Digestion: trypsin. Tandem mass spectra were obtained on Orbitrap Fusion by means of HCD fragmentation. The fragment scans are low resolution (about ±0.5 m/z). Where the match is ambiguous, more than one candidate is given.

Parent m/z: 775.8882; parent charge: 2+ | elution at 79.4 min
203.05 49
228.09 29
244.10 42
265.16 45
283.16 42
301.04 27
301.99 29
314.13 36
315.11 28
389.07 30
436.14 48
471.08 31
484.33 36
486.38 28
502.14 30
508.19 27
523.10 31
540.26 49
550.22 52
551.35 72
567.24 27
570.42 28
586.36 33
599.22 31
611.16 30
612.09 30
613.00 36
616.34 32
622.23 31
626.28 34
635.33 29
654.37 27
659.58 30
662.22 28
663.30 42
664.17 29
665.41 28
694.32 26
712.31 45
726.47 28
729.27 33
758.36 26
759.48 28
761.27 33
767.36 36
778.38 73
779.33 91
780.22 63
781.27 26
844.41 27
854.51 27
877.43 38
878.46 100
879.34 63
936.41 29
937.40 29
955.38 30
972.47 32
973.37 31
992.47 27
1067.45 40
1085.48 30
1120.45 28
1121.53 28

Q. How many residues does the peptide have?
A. Residues: 14.

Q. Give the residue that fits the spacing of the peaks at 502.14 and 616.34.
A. The gap comes to 114.20. The residue that fits is asparagine (N), residue mass 114.04.

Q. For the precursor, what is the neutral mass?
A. M = (m/z − 1.00728) × 2 = 1549.762 Da.

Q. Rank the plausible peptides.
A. TTEGLNLDQLNSVF
Conf.: 99%

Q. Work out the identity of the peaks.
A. 265.16 = y2, 203.05 = b2, 389.07 = b4, 502.14 = b5, 616.34 = b6, 729.27 = b7, 844.41 = b8, 972.47 = b9, 1085.48 = b10, 314.13 = b3-H2O, 599.22 = b6-NH3, 955.38 = b9-NH3

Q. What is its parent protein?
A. GCN5-related N-acetyltransferase 1, chloroplastic (SNAT2, Q9C666), residues 63 to 76.

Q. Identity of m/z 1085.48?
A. mz=1085.48; ion=b10; description=the first 10 residues (TTEGLNLDQL), charge 1+

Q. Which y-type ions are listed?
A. y2.